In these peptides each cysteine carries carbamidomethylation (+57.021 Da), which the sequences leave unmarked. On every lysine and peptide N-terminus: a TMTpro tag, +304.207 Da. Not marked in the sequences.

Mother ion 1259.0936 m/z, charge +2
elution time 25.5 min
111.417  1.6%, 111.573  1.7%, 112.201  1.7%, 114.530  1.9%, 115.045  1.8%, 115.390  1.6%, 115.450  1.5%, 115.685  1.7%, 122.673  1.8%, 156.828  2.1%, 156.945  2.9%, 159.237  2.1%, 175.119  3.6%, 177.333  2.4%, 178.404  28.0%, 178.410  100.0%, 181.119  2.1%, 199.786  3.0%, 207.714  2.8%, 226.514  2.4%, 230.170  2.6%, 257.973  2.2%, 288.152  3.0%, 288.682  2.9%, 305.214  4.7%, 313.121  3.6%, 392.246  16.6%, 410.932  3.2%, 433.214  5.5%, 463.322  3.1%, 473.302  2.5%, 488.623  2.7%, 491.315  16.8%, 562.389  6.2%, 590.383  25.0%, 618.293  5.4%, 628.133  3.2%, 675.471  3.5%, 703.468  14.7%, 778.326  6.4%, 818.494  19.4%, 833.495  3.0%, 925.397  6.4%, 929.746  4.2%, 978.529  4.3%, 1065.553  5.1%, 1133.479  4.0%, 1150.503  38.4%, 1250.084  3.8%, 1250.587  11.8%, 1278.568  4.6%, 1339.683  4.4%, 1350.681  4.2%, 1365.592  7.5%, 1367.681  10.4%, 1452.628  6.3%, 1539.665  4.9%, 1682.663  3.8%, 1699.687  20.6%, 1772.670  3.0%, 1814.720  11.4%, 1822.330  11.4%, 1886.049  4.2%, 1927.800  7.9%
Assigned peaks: 175.119: y1, 433.214: y4, 618.293: y6, 778.326: y7, 925.397: y8, 1150.503: y10, 1278.568: y11, 1365.592: y12, 1452.628: y13, 1539.665: y14, 1699.687: y15, 1814.720: y16, 1927.800: y17, 392.246: b1, 491.315: b2, 590.383: b3, 703.468: b4, 818.494: b5, 978.529: b6, 1065.553: b7, 1367.681: b10, 1133.479: y10-17, 1682.663: y15-17, 473.302: b2-18, 463.322: a2, 562.389: a3, 675.471: a4, 1339.683: a10, 1250.084: precursor-18^2, 1250.587: precursor-17^2, 305.214: cleaved tag
Plausible peptides: {"SVVIDCSSSQPQFCNAGSNR": 0.99}
Calculated mass: 2516.1709 Da
Matched intensity: 57%
Backbone bonds with an ion: 15 of 19
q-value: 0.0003
Protein match: Protein Njmu-R1 (C17orf75, Q9HAS0)
Protein's organism: Homo sapiens
Observed mass: 2516.173 Da
Order not shown by the fragments: P11-Q12, N15-A16, G17-N19

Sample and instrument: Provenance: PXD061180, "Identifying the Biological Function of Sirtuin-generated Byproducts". The biological material was derived from Homo sapiens. Conditions of this sample: strain: HCT116; material: cell lysate; extract: soluble fraction after 48-58 °C heat gradient; multiplexed treatments: water control, O-acetyl-ADP-ribose, ADP-ribose, nicotinamide, NAD, AMP (1 mM each). Digest: trypsin. MS2 spectra: HCD, acquired on Orbitrap Fusion Lumos.